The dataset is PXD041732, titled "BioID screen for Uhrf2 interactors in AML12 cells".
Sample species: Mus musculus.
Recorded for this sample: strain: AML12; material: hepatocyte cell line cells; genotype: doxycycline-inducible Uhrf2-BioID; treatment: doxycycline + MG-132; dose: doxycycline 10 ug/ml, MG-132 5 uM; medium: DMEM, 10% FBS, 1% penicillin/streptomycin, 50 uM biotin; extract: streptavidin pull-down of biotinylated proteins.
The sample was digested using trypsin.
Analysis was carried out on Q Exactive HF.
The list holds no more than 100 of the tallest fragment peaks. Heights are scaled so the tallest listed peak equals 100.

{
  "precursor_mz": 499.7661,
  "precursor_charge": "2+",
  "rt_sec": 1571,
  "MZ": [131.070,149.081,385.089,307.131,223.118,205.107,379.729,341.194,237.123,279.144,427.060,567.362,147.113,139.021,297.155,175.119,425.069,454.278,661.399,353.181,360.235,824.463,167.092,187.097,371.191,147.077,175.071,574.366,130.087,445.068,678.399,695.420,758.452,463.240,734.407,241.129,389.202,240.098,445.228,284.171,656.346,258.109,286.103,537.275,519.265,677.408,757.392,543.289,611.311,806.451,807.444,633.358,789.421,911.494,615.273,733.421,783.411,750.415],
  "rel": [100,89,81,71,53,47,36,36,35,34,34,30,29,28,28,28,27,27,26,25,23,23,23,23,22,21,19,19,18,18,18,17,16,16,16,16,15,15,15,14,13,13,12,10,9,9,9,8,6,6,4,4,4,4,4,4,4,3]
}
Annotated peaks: y1-NH3 at 130.087; a2 at 147.077; y1 at 147.113; b2 at 175.071; y2 at 284.171; b3-H2O at 286.103; y3 at 341.194; int. EQL-H2O at 353.181; int. EQL at 371.191; y4 at 454.278; y5 at 567.362; y6-NH3 at 678.399; y6 at 695.420; y7-H2O at 806.451; y7-NH3 at 807.444; y7 at 824.463; y8 at 911.494
Possible identities:
  SSEQLLGHK [secure]
Precursor error: -1.6 ppm; Intensity explained: 24%; Bond coverage: 8 of 8; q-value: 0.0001; From protein: Mdm2-binding protein (Mtbp, Q8BJS8); Species: Mus musculus; Residues whose order the peaks leave open: none